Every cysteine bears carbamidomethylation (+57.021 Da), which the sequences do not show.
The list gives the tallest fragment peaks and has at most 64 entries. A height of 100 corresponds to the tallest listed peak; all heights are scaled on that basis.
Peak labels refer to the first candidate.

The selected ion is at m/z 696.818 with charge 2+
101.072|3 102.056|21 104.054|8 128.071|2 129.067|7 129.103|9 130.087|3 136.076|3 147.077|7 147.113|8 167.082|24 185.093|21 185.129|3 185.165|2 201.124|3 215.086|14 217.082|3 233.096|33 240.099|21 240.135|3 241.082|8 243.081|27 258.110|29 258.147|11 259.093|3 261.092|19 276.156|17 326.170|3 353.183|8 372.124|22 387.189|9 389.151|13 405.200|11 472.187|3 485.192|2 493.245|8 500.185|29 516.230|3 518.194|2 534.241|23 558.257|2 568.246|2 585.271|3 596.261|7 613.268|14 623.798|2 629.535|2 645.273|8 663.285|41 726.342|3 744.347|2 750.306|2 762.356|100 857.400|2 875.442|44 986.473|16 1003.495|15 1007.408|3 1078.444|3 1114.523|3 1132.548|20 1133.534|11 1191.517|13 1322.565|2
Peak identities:
| m/z | ion |
|---|---|
| 147.113 | y1 |
| 276.156 | y2 |
| 405.200 | y3 |
| 534.241 | y4 |
| 663.285 | y5 |
| 762.356 | y6 |
| 875.442 | y7 |
| 1003.495 | y8 |
| 1132.548 | y9 |
| 261.092 | b2 |
| 518.194 | b4 |
| 129.103 | y1-18 |
| 130.087 | y1-17 |
| 258.147 | y2-18 |
| 387.189 | y3-18 |
| 516.230 | y4-18 |
| 645.273 | y5-18 |
| 744.347 | y6-18 |
| 986.473 | y8-17 |
| 493.245 | y8-18^2 |
| 1114.523 | y9-18 |
| 558.257 | y9-17^2 |
| 243.081 | b2-18 |
| 372.124 | b3-18 |
| 500.185 | b4-18 |
| 613.268 | b5-18 |
| 102.056 | a1 |
| 233.096 | a2 |
| 240.099 | int(EQ-18) |
| 241.082 | int(EE-18) |
| 258.110 | int(EQ) |
| 259.093 | int(EE) |
| 389.151 | int(MEQ) |
| 101.072 | imm(Q) |
| 104.054 | imm(M) |
Assignment: EMEQIVEEEEK (99%)
Backbone bonds with an ion: 9 of 10; Species: Homo sapiens; Observed mass: 1391.621 Da

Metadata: Sampled organism(s): Homo sapiens. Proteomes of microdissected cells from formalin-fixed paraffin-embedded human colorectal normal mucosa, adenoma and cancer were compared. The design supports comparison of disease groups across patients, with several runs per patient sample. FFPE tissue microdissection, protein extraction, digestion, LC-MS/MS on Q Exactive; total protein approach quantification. Sample conditions: material: colorectal tissue, microdissected cells (FFPE); clinical group: adenoma. Digested with trypsin. Fragmentation method: HCD.